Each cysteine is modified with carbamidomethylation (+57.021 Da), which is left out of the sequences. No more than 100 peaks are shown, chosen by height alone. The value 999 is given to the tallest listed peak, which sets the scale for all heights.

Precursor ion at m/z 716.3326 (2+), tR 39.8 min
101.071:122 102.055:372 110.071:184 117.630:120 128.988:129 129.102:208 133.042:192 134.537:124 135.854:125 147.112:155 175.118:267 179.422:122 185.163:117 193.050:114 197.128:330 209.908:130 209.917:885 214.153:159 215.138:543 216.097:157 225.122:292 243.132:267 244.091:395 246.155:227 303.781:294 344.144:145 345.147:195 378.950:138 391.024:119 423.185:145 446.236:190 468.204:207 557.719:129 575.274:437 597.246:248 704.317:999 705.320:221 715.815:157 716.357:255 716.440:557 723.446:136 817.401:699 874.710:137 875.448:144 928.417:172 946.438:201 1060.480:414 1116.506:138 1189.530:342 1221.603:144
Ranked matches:
1. ELENELEEAEAR	0.99
Monoisotopic mass: 1430.6525 Da | Error: -1.3 ppm | Matched intensity: 52% | Peptide ends: one end was not made by the enzyme | Stretches of unproven order: E1-L2, A9-E10
Annotated peaks:
a1: 102.055
y1: 175.118
a2: 215.138
int(EN-CO): 216.097
b2-H2O: 225.122
b2: 243.132
int(EN): 244.091
y2: 246.155
y6-NH3(2+): 344.144
y4: 446.236
b4-H2O: 468.204
y5: 575.274
b5-H2O: 597.246
y6: 704.317
y6 isotope: 705.320
y7: 817.401
y8: 946.438
y9: 1060.480
y10: 1189.530

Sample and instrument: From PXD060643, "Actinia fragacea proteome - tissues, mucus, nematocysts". The biological source of the sample is Actinia fragacea. The sample: extract: SDT buffer protein extract, trypsin digest. The protease here was trypsin. Tandem mass spectra were obtained on Q Exactive HF by means of HCD fragmentation.